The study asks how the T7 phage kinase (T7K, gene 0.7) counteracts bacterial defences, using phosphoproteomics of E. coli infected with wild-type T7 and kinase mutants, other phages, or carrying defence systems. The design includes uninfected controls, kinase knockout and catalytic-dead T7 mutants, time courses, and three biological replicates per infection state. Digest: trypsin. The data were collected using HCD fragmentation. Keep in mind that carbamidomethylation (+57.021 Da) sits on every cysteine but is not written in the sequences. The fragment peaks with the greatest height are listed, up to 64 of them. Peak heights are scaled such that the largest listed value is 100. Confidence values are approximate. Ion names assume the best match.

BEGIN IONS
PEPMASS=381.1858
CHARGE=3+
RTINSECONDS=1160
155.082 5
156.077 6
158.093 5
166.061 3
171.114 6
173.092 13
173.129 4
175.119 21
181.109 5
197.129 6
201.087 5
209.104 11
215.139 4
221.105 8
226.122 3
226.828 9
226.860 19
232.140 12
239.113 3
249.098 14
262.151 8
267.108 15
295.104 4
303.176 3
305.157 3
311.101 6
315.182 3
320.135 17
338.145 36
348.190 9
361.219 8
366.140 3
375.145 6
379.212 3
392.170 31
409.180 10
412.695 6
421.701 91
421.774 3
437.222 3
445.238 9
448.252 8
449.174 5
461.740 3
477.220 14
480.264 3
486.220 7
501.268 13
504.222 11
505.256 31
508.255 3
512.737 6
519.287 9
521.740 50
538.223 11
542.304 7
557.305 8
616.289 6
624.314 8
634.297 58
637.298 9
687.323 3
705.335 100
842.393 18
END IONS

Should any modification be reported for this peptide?
The answer is no.

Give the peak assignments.
175.12 -> y1 +R; 232.14 -> y2 +G; 392.17 -> y3 +C; 505.26 -> y4 +I; 634.30 -> y5 +E; 705.34 -> y6 +A; 842.39 -> y7 +H; 421.70 -> y7^2; 486.22 -> y8^2 +E; 521.74 -> y9^2 +A; 171.11 -> b2 +VA; 508.26 -> b5 +EHA; 637.30 -> b6 +E; 158.09 -> y1-17; 375.15 -> y3-17; 616.29 -> y5-18; 687.32 -> y6-18; 412.70 -> y7-18^2; 477.22 -> y8-18^2; 512.74 -> y9-18^2; 173.09 -> int(AE-28); 181.11 -> int(HA-28); 201.09 -> int(AE); 209.10 -> int(HA); 239.11 -> int(EH-28); 249.10 -> int(EH-18); 267.11 -> int(EH); 320.14 -> int(AEH-18); 338.15 -> int(AEH); 409.18 -> int(AEHA)

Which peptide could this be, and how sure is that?
1) VAEHAEICGR [99%]